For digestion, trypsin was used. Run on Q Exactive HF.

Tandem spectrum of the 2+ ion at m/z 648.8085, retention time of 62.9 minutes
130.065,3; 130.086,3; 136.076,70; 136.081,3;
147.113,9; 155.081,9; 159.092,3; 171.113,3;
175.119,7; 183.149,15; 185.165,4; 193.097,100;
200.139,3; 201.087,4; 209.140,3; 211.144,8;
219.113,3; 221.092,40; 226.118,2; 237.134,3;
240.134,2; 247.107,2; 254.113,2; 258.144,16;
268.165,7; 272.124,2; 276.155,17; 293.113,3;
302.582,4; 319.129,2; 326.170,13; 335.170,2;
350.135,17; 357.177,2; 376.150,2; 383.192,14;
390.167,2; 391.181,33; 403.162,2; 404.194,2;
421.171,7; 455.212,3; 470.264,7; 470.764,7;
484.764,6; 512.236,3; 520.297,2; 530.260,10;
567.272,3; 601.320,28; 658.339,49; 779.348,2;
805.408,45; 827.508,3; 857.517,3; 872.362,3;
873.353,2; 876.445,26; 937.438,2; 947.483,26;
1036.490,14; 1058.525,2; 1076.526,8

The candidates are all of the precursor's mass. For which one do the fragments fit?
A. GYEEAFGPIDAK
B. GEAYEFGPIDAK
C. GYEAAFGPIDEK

Choose C, GYEAAFGPIDEK. The b and y ions that match come to 5 for A, 3 for B and 12 for C.

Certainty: confident, 99%
Fragment matches:
* 130.086 = y1-17
* 136.076 = imm. Y
* 147.113 = y1
* 155.081 = internal GP
* 183.149 = internal PI-28
* 193.097 = a2
* 201.087 = internal EA
* 211.144 = internal PI
* 219.113 = internal AF
* 221.092 = b2
* 254.113 = internal EAA-18
* 258.144 = y2-18
* 268.165 = internal GPI
* 272.124 = internal EAA
* 276.155 = y2
* 293.113 = internal YE
* 326.170 = internal PID
* 350.135 = b3
* 383.192 = internal GPID
* 391.181 = y3
* 403.162 = b4-18
* 421.171 = b4
* 455.212 = internal PIDE
* 601.320 = y5
* 658.339 = y6
* 805.408 = y7
* 876.445 = y8
* 947.483 = y9
* 1076.526 = y10